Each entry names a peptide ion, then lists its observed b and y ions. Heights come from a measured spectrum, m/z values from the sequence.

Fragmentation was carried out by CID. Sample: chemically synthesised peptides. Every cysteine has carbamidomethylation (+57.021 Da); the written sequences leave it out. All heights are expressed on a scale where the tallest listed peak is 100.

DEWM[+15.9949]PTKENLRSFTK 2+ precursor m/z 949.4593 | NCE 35
395.229 / 4 "y3"
431.156 / 14 "b3"
433.248 / 1 "y7(2+)"
482.261 / 7 "y4"
517.218 / 1 "b8(2+)"
561.817 / 3 "y9(2+)"
574.240 / 1 "b9(2+)"
578.192 / 12 "b4"
612.341 / 1 "y10(2+)"
630.782 / 1 "b10(2+)"
638.362 / 10 "y5"
660.867 / 36 "y11(2+)"
675.244 / 1 "b5"
708.832 / 3 "b11(2+)"
734.385 / 13 "y12(2+)"
751.446 / 6 "y6"
752.348 / 2 "b12(2+)"
776.292 / 2 "b6"
825.883 / 10 "b13(2+)"
827.424 / 68 "y13(2+)"
865.489 / 24 "y7"
876.406 / 21 "b14(2+)"
891.946 / 100 "y14(2+)"
904.387 / 3 "b7"
994.532 / 25 "y8"
1033.430 / 6 "b8"
1122.627 / 10 "y9"
1147.472 / 3 "b9"
1223.674 / 4 "y10"
1260.557 / 3 "b10"
1320.727 / 84 "y11"
1416.658 / 4 "b11"
1467.762 / 3 "y12"
1503.690 / 1 "b12"
1650.758 / 2 "b13"
1653.842 / 1 "y13"
1751.806 / 1 "b14"

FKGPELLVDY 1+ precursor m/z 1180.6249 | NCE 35
333.192 / 1 "b3"
396.177 / 1 "y3"
430.245 / 1 "b4"
509.261 / 1 "y4"
559.287 / 7 "b5"
622.345 / 2 "y5"
672.372 / 24 "b6"
751.387 / 1 "y6"
785.456 / 48 "b7"
848.440 / 10 "y7"
884.524 / 96 "b8"
905.461 / 16 "y8"
999.551 / 100 "b9"
1033.556 / 4 "y9"

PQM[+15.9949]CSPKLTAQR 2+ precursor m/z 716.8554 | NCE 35
226.119 / 15 "b2"
303.178 / 6 "y2"
373.154 / 22 "b3"
374.215 / 15 "y3"
407.251 / 2 "y7(2+)"
475.262 / 58 "y4"
530.782 / 4 "y9(2+)"
533.185 / 15 "b4"
588.346 / 52 "y5"
604.300 / 36 "y10(2+)"
620.217 / 23 "b5"
629.800 / 6 "b11(2+)"
668.329 / 49 "y11(2+)"
717.269 / 2 "b6"
813.494 / 100 "y7"
845.364 / 13 "b7"
900.526 / 43 "y8"
958.448 / 21 "b8"
1059.496 / 5 "b9"
1060.557 / 43 "y9"
1130.533 / 4 "b10"
1207.592 / 33 "y10"
1258.592 / 14 "b11"
1335.651 / 1 "y11"

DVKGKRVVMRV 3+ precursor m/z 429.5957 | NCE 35
172.102 / 1 "b3(2+)"
200.613 / 1 "b4(2+)"
203.118 / 1 "y3(2+)"
215.103 / 3 "b2"
252.652 / 1 "y4(2+)"
274.187 / 1 "y2"
302.186 / 1 "y5(2+)"
342.711 / 3 "b6(2+)"
343.198 / 3 "b3"
380.237 / 2 "y6(2+)"
400.219 / 2 "b4"
405.228 / 2 "y3"
441.780 / 1 "b8(2+)"
444.284 / 4 "y7(2+)"
472.795 / 100 "y8(2+)"
504.296 / 2 "y4"
507.300 / 1 "b9(2+)"
528.314 / 5 "b5"
536.842 / 73 "y9(2+)"
586.376 / 2 "y10(2+)"
603.365 / 3 "y5"
759.466 / 1 "y6"